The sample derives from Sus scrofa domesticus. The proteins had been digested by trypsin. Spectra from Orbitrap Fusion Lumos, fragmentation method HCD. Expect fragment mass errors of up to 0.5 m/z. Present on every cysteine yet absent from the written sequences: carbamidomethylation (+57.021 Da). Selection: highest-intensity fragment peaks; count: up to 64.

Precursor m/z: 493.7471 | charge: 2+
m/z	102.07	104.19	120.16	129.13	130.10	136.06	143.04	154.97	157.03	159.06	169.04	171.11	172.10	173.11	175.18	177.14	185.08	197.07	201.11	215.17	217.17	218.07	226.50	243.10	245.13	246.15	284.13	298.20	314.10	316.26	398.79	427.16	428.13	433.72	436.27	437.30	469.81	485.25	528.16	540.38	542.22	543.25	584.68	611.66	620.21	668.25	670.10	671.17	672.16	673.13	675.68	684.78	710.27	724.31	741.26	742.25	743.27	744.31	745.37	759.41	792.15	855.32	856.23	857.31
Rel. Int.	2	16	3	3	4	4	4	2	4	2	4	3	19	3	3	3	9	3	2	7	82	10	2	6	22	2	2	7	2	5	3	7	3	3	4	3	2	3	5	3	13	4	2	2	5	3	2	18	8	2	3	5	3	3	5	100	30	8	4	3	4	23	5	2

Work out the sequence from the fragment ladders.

The precursor ion (m/z 493.7471, charge 2+) has a neutral mass of 985.480 Da.

From a start of water plus a proton (19.018), the y ions read from the C-terminal end:
y ion 185.08: +166.06 = a gap (residues unknown)
y ion 542.22: +357.14 = a gap (residues unknown)
y ion 742.25: +200.03 = a gap, perhaps A + E, or L/I + S, or T + V
y ion 855.32: +113.07 = L/I
What remains between the final y ion and the whole peptide (MH+)? 131.17 = M

The b series is read from the N-terminus and starts from a proton (1.007):
b2 245.13: +244.12 = a gap, perhaps D + E, or F + P, or L/I + M, or M(+15.99) + P
b3 316.26: +71.13 = A

b 316.26 plus y 542.22 differs from the neutral mass plus two protons by 129.01 = E

Combined: MLAE{357.14}{166.06}. These steps give only the mass of each gap. Each L may be isoleucine.

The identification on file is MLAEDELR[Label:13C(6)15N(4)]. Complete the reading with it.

357.14: DEL, 357.154 by calculation
166.06: R[Label:13C(6)15N(4)], 166.109 by calculation
Total: 985.478 Da calculated, 985.480 Da from the precursor.

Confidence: firm, 99%
What each peak is:
* 185.08 = y1
* 542.22 = y4
* 742.25 = y6
* 855.32 = y7
* 245.13 = b2
* 316.26 = b3
* 724.31 = y6-H2O
* 217.17 = a2
* 671.17 = y5 or b6-H2O
* 543.25 = y4 M+1
* 743.27 = y6 M+1
* 856.23 = y7 M+1